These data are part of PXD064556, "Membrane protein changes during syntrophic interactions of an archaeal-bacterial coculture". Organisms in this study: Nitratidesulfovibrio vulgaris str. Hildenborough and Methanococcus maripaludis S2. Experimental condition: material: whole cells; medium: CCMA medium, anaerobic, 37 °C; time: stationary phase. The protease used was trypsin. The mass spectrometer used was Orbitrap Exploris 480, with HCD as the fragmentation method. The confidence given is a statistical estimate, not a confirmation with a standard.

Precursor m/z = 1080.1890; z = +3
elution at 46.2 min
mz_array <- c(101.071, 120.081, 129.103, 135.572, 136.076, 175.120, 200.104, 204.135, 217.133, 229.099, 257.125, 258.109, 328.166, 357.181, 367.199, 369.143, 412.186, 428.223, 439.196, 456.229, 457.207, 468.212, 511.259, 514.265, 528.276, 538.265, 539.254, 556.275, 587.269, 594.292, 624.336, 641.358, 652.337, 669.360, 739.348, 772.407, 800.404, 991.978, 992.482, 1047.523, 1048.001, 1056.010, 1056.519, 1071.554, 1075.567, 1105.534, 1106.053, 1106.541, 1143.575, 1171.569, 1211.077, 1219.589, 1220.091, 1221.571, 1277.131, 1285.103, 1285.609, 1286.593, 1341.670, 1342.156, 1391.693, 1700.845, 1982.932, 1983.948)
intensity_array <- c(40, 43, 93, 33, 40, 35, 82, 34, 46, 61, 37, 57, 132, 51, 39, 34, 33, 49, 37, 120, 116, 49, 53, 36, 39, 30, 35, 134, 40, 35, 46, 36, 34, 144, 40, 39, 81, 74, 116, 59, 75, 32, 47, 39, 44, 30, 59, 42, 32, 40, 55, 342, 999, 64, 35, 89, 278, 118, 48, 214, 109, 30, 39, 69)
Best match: AGAQEVLMPMVQPADLWQ(deam)ETGRWEFYGK
How sure: 55%
Not ruled out: AGAQEVLMPMVQ(deam)PADLWQETGRWEFYGK, probability 25%
Positional isomers that this scan does not fully resolve.
Fragment annotation under the best match:
y2 204.135
y3 367.199
y4 514.265
y9 1143.575
y13 1700.845
y16 1983.948
y16++ 992.482
y17++ 1056.519
y18++ 1106.053
y19++ 1171.569
y20++ 1220.091
y21++ 1285.609
y22++ 1342.156
y23++ 1391.693
b3 200.104
b4 328.166
b5 457.207
b6 556.275
b7 669.360
b8 800.404
y1-H2O 129.103
y17-NH3++ 1048.001
y20-H2O++ 1211.077
b5-H2O 439.196
b6-H2O 538.265
b6-NH3 539.254
b7-NH3 652.337
a2 101.071
a8 772.407
internal-GAQ 257.125
internal-QE 258.109
internal-QEV 357.181
internal-QPAD 412.186
internal-PMVQ 456.229
immonium F 120.081
immonium Y 136.076